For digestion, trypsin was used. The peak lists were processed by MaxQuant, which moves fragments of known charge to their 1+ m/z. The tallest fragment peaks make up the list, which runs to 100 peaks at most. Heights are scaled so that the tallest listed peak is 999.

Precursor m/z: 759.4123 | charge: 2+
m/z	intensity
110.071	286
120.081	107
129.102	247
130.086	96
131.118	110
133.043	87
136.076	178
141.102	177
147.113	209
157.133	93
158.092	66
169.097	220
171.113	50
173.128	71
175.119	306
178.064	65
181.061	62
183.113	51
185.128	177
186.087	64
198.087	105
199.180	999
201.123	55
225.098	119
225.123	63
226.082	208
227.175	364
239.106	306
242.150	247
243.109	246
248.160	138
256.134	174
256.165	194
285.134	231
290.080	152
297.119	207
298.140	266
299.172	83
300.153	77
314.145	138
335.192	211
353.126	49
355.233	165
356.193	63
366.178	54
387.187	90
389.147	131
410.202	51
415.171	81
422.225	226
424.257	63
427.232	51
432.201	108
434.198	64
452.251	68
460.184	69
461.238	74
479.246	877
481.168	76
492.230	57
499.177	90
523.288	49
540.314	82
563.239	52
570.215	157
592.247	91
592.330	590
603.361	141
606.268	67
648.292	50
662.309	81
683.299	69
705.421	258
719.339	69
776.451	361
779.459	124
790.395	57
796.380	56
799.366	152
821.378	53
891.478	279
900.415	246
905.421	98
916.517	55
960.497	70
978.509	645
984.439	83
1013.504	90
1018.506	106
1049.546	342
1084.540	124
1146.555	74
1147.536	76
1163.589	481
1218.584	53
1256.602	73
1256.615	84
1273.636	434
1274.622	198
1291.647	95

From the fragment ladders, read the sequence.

Precursor at m/z 759.4123 and 2+, hence neutral mass 1516.810 Da.

Starting from water plus a proton (19.018), the y series reads from the C-terminus:
y1 147.113: +128.095 = K
y2 248.160: +101.047 = T
y3 335.192: +87.032 = S
y4 422.225: +87.033 = S
y5 479.246: +57.021 = G
y6 592.330: +113.084 = L/I
y8 776.451: +184.121 = perhaps A + L/I (order unknown)
y9 891.478: +115.027 = D
y10 978.509: +87.031 = S
y11 1049.546: +71.037 = A
y12 1163.589: +114.043 = N
y13 1291.647: +128.058 = Q
Final y -> MH+: 226.17 = perhaps L/I + L/I

b ladder, read from the N-terminal end, beginning with a proton (1.007):
b2 227.175: +226.168 = perhaps L/I + L/I
b3 355.233: +128.058 = Q
b5 540.314: +185.081 = perhaps A + N, or G + Q (order unknown)

Reading, N- to C-terminus: <226.168>QNASD<184.121>LGSSTK (unresolved stretches are given as masses). Each L may be isoleucine.

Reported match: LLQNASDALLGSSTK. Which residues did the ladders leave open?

226.168 = LL (calculated 226.168)
184.121 = AL (calculated 184.121)
Calculated mass 1516.810 Da; observed 1516.810 Da.

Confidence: confident
Peak annotations: y1-H2O at 129.102, y1-NH3 at 130.086, y1 at 147.113, int AL-CO at 157.133, int NA-CO at 158.092, int LG at 171.113, int AL at 185.128, int NA at 186.087, a2 at 199.180, b2 at 227.175, int LQ at 242.150, int QN at 243.109, y2 at 248.160, int DAL at 300.153, int QNA at 314.145, y3 at 335.192, b3 at 355.233, int LQN at 356.193, int SDAL at 387.187, y4 at 422.225, int LQNA at 427.232, b4-NH3 at 452.251, y5-H2O at 461.238, y5 at 479.246, b5-NH3 at 523.288, b5 at 540.314, y6 at 592.330, y8 at 776.451, b8-NH3 at 796.380, y9 at 891.478, y10-H2O at 960.497, y10 at 978.509, y11 at 1049.546, y12-NH3 at 1146.555, y12 at 1163.589, y13-H2O at 1273.636, y13-NH3 at 1274.622, y13 at 1291.647